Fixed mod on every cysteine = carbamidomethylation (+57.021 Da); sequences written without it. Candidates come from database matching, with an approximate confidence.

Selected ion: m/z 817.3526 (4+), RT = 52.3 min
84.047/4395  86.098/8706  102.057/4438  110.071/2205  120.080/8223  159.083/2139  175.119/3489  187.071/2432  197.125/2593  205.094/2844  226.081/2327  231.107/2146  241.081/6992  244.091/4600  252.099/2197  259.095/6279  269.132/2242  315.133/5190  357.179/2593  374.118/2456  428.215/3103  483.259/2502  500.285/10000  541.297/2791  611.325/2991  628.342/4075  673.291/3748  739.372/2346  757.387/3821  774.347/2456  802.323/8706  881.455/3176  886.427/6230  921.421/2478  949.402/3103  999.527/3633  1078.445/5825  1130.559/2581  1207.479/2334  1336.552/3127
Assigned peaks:
ion	m/z
y1	175.119
y4	500.285
y5	628.342
y6	757.387
y7	886.427
y8	999.527
y9	1130.559
b5	673.291
b6	802.323
b7	949.402
b8	1078.445
b9	1207.479
b10	1336.552
y4-NH3	483.259
y5-NH3	611.325
y6-H2O	739.372
b2-NH3	269.132
a1	102.057
int. DA	187.071
int. EE-H2O	241.081
int. QD	244.091
int. EE	259.095
int. DAQ	315.133
int. DEE	374.118
int. LDAQ	428.215
imm. E-H2O	84.047
imm. L/I	86.098
imm. F	120.080
Call: EREEEEFEEELDAQDEEMLEEQPVER
Match confidence: near certain, 99%
Not ruled out: none in contention
Mods: none; Elemental formula: C134H204N34O59S; Calculated monoisotopic mass: 3265.3729 Da; Precursor mass error: +2.6 ppm; Share of listed intensity explained: 81%; Cleavages seen: 13 of 25; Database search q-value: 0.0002; Measured neutral mass: 3265.381 Da; Residues whose order the peaks leave open: E1-E5, L11-E17, P23-E25

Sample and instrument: enzyme=trypsin.